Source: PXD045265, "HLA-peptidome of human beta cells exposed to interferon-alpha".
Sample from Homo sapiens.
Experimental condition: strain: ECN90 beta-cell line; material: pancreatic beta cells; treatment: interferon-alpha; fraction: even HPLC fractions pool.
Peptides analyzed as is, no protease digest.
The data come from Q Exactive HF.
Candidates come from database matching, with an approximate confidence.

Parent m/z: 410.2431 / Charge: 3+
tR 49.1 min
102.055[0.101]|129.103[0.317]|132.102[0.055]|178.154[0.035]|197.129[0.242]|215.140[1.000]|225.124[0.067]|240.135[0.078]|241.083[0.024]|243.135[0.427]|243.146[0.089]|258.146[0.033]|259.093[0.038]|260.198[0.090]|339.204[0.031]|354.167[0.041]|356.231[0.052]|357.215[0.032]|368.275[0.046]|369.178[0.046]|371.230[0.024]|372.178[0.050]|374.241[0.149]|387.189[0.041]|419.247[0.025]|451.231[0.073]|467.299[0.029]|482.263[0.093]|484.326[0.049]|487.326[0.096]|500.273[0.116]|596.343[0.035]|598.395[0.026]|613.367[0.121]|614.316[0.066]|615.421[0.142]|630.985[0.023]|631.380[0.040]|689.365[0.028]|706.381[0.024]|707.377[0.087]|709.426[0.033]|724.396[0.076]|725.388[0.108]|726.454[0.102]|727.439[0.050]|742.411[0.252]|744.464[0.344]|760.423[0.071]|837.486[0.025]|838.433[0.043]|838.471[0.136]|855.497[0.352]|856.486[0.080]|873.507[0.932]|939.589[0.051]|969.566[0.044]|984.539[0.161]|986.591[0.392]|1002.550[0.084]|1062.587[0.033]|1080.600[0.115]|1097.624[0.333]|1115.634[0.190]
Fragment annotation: a2 (215.140), y7 (873.507), b2 (243.135), y8 (986.591), y6 (744.464), b9 (1097.624), y9 (1115.634), y3 (374.241), y5 (615.421), internal IEEK (500.273), b9-NH3 (1080.600), y6-H2O (726.454), imm. E (102.055), y4 (487.326), y2 (260.198), internal NK (243.146), y7-NH3 (856.486), internal EK-H2O (240.135), b6-H2O (724.396), b2-H2O (225.124), y1 (132.102), y3-H2O (356.231), internal EIE (372.178), y6-NH3 (727.439), internal KINK (484.326), internal EEK-H2O (369.178), y8-NH3 (969.566), internal EIE-H2O (354.167), internal EEK (387.189), internal EE (259.093), internal EK (258.146), y3-NH3 (357.215), y5-NH3 (598.395), internal EE-H2O (241.083), internal EKI (371.230)
Top candidate: LEIEEKINKI
Est. probability: 99%
PTMs: none; Molecular formula: C55H97N13O18; Calculated mass: 1227.7075 Da; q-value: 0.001; Residues the ladder does not order: none